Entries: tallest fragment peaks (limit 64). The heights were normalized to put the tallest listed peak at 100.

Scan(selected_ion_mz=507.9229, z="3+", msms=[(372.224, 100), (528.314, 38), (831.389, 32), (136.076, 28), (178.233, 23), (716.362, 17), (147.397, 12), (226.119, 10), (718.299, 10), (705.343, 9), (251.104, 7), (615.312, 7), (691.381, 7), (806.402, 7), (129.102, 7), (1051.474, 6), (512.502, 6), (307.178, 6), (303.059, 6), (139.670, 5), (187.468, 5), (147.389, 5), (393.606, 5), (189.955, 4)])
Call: LTRDETN[Deamidated]YGVPQK, 99%
Mods: deamidation on N7 | Chemical formula: C65H104N18O24 | Error: -0.1 ppm | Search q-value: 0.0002 | From protein: Small ribosomal subunit protein RACK1 (LOC118272196, A0A2H1WAA4) | Protein positions: 45-57 | Residues the ladder does not order: L1-E5, P11-K13
Assignments: [(372.224, "y3"), (528.314, "y5"), (831.389, "b7"), (136.076, "immonium Y"), (716.362, "b6"), (226.119, "internal PQ"), (615.312, "b5"), (691.381, "y6"), (806.402, "y7"), (129.102, "y1-H2O"), (1051.474, "b9")]

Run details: Species listed for the study: Spodoptera frugiperda and Trichoplusia ni. Sample details: strain: High Five; material: cells; extract: tryptic peptides, high pH reversed-phase prefractionated; method: MaxQuant Andromeda peak list, HCD FTMS. The proteins were cleaved with trypsin. Fragments with a clear isotope pattern were recalculated as singly charged ions.